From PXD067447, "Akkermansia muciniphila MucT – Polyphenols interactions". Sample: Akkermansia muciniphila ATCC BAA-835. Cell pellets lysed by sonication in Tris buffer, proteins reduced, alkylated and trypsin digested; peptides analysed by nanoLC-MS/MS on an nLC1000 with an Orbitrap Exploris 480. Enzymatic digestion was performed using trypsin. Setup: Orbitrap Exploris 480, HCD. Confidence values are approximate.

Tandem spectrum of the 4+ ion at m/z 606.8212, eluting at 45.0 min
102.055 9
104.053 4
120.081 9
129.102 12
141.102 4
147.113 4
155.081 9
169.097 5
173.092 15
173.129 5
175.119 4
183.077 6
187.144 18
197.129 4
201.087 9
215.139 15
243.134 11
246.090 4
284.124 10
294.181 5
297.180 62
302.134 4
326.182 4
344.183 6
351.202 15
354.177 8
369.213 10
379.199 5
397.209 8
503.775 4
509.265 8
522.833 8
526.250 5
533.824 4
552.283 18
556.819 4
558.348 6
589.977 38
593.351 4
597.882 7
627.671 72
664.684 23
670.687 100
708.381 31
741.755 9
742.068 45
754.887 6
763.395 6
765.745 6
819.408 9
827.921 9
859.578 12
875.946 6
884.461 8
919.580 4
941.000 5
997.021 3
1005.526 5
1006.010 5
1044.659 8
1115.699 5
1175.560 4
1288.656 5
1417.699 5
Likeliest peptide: EATLELLESFREQLGDVRYR (99%)
Chemical formula: C106H170N30O35
Theoretical neutral mass: 2423.2445 Da
Backbone bonds with an ion: 13 of 19
From protein: Galactokinase (Amuc_0969, B2UQR6)
Position in protein: 249-268
Measured neutral mass: 2423.256 Da
Order not shown by the fragments: S9-R11, Q13-G15, V17-Y19
Matched peaks: 102.055: a(1), 120.081: imm F, 173.092: a(2), 175.119: y(1), 183.077: b(2)-H2O, 187.144: internal TL-CO, 197.129: internal TL-H2O, 201.087: b(2), 215.139: internal TL, 243.134: internal LE, 284.124: b(3)-H2O, 297.180: y(4) 2+, 302.134: b(3), 344.183: internal TLE, 379.199: y(9) 3+, 397.209: b(4)-H2O, 503.775: y(8) 2+, 509.265: y(12) 3+, 526.250: b(5)-H2O, 552.283: y(13) 3+, 589.977: y(14) 3+, 593.351: y(4), 627.671: y(15) 3+, 670.687: y(16) 3+, 708.381: y(5), 742.068: y(18) 3+, 754.887: y(12)-NH3 2+, 763.395: y(12) 2+, 765.745: y(19) 3+, 819.408: y(13)-NH3 2+, 827.921: y(13) 2+, 875.946: y(14)-NH3 2+, 884.461: y(14) 2+, 941.000: y(15) 2+, 997.021: y(16)-NH3 2+, 1005.526: y(16) 2+